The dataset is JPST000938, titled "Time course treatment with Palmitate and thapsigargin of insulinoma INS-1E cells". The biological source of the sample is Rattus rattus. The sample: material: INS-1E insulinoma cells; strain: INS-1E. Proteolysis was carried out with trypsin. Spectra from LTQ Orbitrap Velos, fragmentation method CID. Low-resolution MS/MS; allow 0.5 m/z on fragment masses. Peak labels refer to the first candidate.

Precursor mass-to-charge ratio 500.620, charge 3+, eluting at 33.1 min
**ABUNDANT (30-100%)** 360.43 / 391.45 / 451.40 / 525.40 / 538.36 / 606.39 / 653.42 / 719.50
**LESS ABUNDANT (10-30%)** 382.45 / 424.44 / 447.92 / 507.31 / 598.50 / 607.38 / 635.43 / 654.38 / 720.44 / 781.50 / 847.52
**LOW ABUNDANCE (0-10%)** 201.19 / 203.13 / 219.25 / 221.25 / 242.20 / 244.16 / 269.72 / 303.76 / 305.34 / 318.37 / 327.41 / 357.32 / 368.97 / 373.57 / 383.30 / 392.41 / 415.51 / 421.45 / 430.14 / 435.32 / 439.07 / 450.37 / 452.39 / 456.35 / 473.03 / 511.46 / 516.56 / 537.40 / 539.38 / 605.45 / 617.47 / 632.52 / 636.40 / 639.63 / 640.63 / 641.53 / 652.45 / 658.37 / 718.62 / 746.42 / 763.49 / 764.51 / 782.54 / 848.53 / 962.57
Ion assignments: 269.72 -> y2++, 360.43 -> b4++, 382.45 -> y4-H2O++, 391.45 -> y4++, 424.44 -> b5++, 447.92 -> y5++, 451.40 -> y1, 452.39 -> y1 M+1, 507.31 -> b2, 525.40 -> b7++, 538.36 -> y2, 539.38 -> y2 M+1, 606.39 -> b3, 607.38 -> b3 M+1, 635.43 -> y3-H2O, 653.42 -> y3, 654.38 -> y3 M+1, 719.50 -> b4, 720.44 -> b4 M+1, 763.49 -> y4-H2O, 781.50 -> y4, 782.54 -> y4 M+1, 847.52 -> b5, 848.53 -> b5 M+1, 962.57 -> b6
Likeliest peptide: (itraq8)-SDVLQDSK(itraq8)
Confidence: 99%
Formula: C50[13C]14H110N16[15N]2O22
Calculated monoisotopic mass: 1498.8452 Da
Explained intensity: 79%
Cleavages seen: 6 of 7
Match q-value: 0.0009
Residues the ladder does not order: S1-D2